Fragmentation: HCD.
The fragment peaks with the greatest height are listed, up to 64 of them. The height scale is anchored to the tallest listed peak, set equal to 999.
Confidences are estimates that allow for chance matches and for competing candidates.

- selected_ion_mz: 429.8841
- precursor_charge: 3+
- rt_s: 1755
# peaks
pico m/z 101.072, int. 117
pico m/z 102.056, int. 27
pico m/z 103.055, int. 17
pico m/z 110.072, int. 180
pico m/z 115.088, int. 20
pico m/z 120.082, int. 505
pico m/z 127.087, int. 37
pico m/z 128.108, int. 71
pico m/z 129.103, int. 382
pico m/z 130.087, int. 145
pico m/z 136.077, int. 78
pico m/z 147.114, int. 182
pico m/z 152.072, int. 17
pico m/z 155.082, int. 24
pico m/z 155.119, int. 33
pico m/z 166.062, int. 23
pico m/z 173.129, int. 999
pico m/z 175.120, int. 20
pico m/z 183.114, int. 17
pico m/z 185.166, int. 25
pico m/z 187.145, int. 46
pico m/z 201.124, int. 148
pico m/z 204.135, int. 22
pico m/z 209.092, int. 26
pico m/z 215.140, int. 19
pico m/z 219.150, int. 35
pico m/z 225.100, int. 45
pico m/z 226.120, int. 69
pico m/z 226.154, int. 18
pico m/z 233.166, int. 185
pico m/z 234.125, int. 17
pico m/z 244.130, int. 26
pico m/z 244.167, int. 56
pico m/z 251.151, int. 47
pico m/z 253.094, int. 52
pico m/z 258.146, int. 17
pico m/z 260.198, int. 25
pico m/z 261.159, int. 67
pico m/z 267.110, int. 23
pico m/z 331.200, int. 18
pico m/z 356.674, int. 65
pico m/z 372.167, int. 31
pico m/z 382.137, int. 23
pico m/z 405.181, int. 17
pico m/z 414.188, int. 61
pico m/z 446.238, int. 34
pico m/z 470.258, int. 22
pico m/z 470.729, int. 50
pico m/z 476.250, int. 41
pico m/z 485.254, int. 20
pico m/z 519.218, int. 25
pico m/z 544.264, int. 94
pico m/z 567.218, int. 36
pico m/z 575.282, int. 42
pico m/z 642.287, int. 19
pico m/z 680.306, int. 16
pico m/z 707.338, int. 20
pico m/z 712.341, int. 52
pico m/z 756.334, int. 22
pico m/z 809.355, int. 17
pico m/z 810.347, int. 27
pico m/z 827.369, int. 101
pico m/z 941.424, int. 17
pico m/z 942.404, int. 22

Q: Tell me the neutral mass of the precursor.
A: By the relation M = (m/z − 1.00728) × 3, M is 1286.630 Da.

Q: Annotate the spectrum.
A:
m/z 147.11: y1 +K
m/z 261.16: y2 +N
m/z 446.24: y4 +NA
m/z 575.28: y5 +E
m/z 712.34: y6 +H
m/z 356.67: y6 2+
m/z 827.37: y7 +D
m/z 414.19: y7 2+
m/z 470.73: y8 2+ +L
m/z 544.26: y9 2+ +F
m/z 201.12: b2 +TV
m/z 129.10: y1-H2O
m/z 130.09: y1-NH3
m/z 244.13: y2-NH3
m/z 809.36: y7-H2O
m/z 810.35: y7-NH3
m/z 405.18: y7-H2O 2+
m/z 183.11: b2-H2O
m/z 173.13: a2
m/z 225.10: internal DH-CO
m/z 253.09: internal DH
m/z 267.11: internal HE
m/z 382.14: internal DHE
m/z 102.06: immonium E
m/z 110.07: immonium H
m/z 120.08: immonium F

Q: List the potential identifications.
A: TVFLDHENANK [99%]

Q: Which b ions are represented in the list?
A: b2.